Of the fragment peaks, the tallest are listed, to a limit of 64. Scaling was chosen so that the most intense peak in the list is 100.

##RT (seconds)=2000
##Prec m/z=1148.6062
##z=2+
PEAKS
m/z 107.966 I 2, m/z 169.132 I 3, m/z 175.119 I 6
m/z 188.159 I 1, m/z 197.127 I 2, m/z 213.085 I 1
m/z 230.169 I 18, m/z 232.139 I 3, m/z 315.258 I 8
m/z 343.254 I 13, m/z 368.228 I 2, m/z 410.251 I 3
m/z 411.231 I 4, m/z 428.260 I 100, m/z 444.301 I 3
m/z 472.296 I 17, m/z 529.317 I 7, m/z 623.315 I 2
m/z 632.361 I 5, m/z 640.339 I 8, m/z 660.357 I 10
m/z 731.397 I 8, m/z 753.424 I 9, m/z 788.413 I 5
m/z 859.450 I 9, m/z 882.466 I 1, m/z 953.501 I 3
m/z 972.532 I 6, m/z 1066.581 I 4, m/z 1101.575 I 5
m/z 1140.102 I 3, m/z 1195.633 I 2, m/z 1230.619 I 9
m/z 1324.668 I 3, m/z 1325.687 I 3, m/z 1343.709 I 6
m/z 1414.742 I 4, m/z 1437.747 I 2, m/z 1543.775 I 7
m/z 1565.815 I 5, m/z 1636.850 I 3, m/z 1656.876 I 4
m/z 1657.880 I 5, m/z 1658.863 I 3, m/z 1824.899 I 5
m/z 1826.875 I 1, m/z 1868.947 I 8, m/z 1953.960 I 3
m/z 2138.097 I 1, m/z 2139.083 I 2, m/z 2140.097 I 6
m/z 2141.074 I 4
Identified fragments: 175.119 [y1], 232.139 [y2], 428.260 [y4], 640.339 [y6], 753.424 [y7], 882.466 [y8], 953.501 [y9], 1066.581 [y10], 1195.633 [y11], 1324.668 [y12], 1437.747 [y13], 1565.815 [y15], 1636.850 [y16], 1824.899 [y18], 1953.960 [y19], 343.254 [b1], 472.296 [b2], 529.317 [b3], 660.357 [b4], 731.397 [b5], 788.413 [b6], 859.450 [b7], 972.532 [b8], 1101.575 [b9], 1230.619 [b10], 1343.709 [b11], 1414.742 [b12], 1543.775 [b13], 1656.876 [b14], 1868.947 [b16], 410.251 [y4-18], 411.231 [y4-17], 623.315 [y6-17], 1325.687 [b11-18], 315.258 [a1], 444.301 [a2], 632.361 [a4], 1140.102 [parent-17^2], 169.132 [int. PV-28], 197.127 [int. PV], 213.085 [int. PD], 230.169 [intact tag], 1657.880 [b14 13C]
Proposed peptides:
1) [TMT6plex]-IEGMAGALEEIAELPDPVGR (prob. 99%)
Chemical formula: C97[13C]4H167N24[15N]O33S
Error: -0.2 ppm
Explained intensity: 94%
Bonds covered: 17 of 19
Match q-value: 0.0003
Protein's organism: Qipengyuania flava
Residues the ladder does not order: P15-D16, P17-V18

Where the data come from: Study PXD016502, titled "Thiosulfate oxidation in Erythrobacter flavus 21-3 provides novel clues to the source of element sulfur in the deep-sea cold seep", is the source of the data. The material is from Qipengyuania flava. Cells lysed in 8 M urea with sonication, reduced, alkylated and digested with trypsin; TMT labelled; high-pH reversed-phase fractionation into 18 fractions; nanoLC-MS/MS on a Q Exactive Plus with an EASY-nLC 1000. Recorded for this sample: strain: 21-3; genome: CP032228; material: cells; genotype: wild type; medium: 2216E marine broth in artificial seawater. Digestion: trypsin. Recorded with HCD fragmentation (instrument: Q Exactive Plus).